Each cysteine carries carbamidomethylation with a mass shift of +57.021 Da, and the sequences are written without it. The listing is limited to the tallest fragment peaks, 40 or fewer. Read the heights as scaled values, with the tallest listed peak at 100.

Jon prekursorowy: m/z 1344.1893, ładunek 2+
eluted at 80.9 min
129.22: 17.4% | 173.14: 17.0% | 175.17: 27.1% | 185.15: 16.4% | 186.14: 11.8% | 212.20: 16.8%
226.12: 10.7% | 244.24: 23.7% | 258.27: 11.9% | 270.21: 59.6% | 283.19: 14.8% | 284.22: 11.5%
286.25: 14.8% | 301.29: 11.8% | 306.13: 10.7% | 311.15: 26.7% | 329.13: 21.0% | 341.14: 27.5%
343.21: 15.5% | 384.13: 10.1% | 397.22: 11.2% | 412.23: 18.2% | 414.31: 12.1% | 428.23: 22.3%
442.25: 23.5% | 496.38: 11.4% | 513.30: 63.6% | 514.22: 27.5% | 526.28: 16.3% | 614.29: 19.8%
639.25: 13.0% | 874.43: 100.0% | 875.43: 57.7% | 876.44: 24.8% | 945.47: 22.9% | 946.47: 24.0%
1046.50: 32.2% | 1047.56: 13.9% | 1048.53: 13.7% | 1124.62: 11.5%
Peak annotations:
- y1, 175.17
- b3, 270.21
- b4, 341.14
- a5, 414.31
- b5, 442.25
- y5, 513.30
- y5 M+1, 514.22
- y6, 614.29
- y8, 874.43
- y8 M+1, 875.43
- y9, 945.47
- y10, 1046.50
- y10 M+1, 1047.56
Best candidate: GVIATPGGVTNLDAM(ox)DITAPYTPGALR
ID confidence: 90%
Modifications: oxidation on M15 | Chemical formula: C117H191N31O39S | Neutral mass: 2686.364 Da | Order taken from the database: G1-I3, P6-I17, P20-Y21, P23-L26

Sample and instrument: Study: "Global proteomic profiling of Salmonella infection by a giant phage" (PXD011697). The sample: organism: Salmonella enterica serovar Typhimurium; material: cells; medium: M9CA medium with glucose. Cleavage enzyme: trypsin. Measured on Orbitrap Fusion Lumos. Fragment m/z values are accurate only to about 0.5.